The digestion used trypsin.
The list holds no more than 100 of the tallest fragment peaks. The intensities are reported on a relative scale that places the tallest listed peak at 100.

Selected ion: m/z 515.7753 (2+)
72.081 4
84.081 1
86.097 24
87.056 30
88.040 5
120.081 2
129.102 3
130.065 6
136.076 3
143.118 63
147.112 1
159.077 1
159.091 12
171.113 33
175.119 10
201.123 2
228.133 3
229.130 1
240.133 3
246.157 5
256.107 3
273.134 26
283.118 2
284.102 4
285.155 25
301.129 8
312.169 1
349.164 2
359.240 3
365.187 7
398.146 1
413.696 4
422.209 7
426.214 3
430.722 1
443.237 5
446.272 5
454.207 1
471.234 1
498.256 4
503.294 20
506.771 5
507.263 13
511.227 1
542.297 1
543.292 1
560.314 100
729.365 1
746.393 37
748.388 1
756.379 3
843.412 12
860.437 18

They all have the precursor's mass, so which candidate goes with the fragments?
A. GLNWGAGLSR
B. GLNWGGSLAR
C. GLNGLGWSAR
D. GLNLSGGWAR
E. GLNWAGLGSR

B, sequence GLNWGGSLAR. b and y ions with a match: 9 for A, 12 for B, 7 for C, 8 for D and 8 for E.

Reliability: high
Matched peaks: 86.097 = L/I immonium, 87.056 = N immonium, 143.118 = a2+, 159.091 = W immonium, 171.113 = b2+, 175.119 = y1+, 201.123 = int SL, 228.133 = int LN, 229.130 = y2-NH3+, 246.157 = y2+, 273.134 = int NW-CO, 285.155 = b3+, 301.129 = int NW, 359.240 = y3+, 365.187 = y7-NH3++, 422.209 = y8-NH3++, 430.722 = y8++, 443.237 = a4+, 446.272 = y4+, 454.207 = b4-NH3+, 471.234 = b4+, 503.294 = y5+, 506.771 = prec-H2O++, 507.263 = prec-NH3++, 511.227 = b5-NH3+, 543.292 = y6-NH3+, 560.314 = y6+, 729.365 = y7-NH3+, 746.393 = y7+, 843.412 = y8-NH3+, 860.437 = y8+